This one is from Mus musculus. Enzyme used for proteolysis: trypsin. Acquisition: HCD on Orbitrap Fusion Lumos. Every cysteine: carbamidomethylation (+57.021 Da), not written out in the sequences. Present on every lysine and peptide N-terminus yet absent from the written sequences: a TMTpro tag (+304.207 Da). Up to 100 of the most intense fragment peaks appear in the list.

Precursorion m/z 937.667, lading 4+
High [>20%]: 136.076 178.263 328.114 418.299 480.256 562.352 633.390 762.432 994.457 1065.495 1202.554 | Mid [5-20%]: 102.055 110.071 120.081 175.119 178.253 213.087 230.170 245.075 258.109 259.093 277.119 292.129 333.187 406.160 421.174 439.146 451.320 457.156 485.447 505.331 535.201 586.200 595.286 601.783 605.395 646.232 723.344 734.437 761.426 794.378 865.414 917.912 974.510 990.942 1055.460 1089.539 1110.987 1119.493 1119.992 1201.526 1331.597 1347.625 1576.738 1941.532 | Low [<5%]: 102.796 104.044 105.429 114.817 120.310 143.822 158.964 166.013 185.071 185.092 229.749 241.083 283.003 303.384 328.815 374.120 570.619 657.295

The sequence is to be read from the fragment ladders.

Precursor at m/z 937.667 and 4+, hence neutral mass 3746.639 Da.

In the y series, reading runs from the C-terminus and begins at water plus a proton (19.018):
y1 175.119: +156.101 = R
y3 333.187: +158.068 = a mass that would fit A + S, or G + T
y4 480.256: +147.069 = F
y5 595.286: +115.030 = D
y6 723.344: +128.058 = Q
y7 794.378: +71.034 = A
y8 865.414: +71.036 = A
y9 994.457: +129.043 = E
y10 1065.495: +71.038 = A
y11 1202.554: +137.059 = H
y12 1331.597: +129.043 = E
Subtract the last y ion from the whole peptide (MH+): 2416.05 = an unread stretch

b ions, from the N-terminus, starting at a proton (1.007):
b1 418.299: +417.292 = L/I with the terminal +304.21
b2 505.331: +87.032 = S
b3 562.352: +57.021 = G
b4 633.390: +71.038 = A
b5 762.432: +129.042 = E
b7 974.510: +212.078 = a mass that would fit D + P
b8 1089.539: +115.029 = D
b10 1347.625: +258.086 = tentatively E + E

b 1347.625 plus y 1331.597 differs from the neutral mass plus two protons by 1069.43 = an unread stretch

So far the sequence reads LSGAE<gap 212.078>D<gap 258.086><gap 1069.43>EHAEAAQDF<gap 158.068>R, with masses in place of the unread parts. Each L may be isoleucine.

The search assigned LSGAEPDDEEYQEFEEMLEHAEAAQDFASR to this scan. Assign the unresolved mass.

The gap of 212.078 is PD, calculated 212.080.
The gap of 258.086 is EE, calculated 258.085.
The gap of 1069.43 is YQEFEEML, calculated 1069.443.
The gap of 158.068 is AS, calculated 158.069.
Whole peptide: calculated 3746.649 Da, measured 3746.639.

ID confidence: 99%
Ion assignments:
102.055	imm E
110.071	imm H
120.081	imm F
136.076	imm Y
175.119	y1
185.092	internal PD-CO
213.087	internal PD
241.083	internal EE-H2O
245.075	internal DE
258.109	internal QE
259.093	internal EE
277.119	internal EF
292.129	internal YQ
328.114	internal PDD
333.187	y3
374.120	internal DEE
406.160	internal EFE
418.299	b1
421.174	internal EYQ
457.156	internal EPDD
480.256	y4
505.331	b2
535.201	internal EFEE
562.352	b3
586.200	internal PDDEE
595.286	y5
601.783	y11^2+
605.395	a4
633.390	b4
657.295	y12-H2O^2+
723.344	y6
734.437	a5
762.432	b5
794.378	y7
865.414	y8
974.510	b7
990.942	y17^2+
994.457	y9
1055.460	y18^2+
1065.495	y10
1089.539	b8
1110.987	y19-NH3^2+
1119.493	y19^2+
1119.992	y19^2+ iso1
1202.554	y11
1331.597	y12
1347.625	b10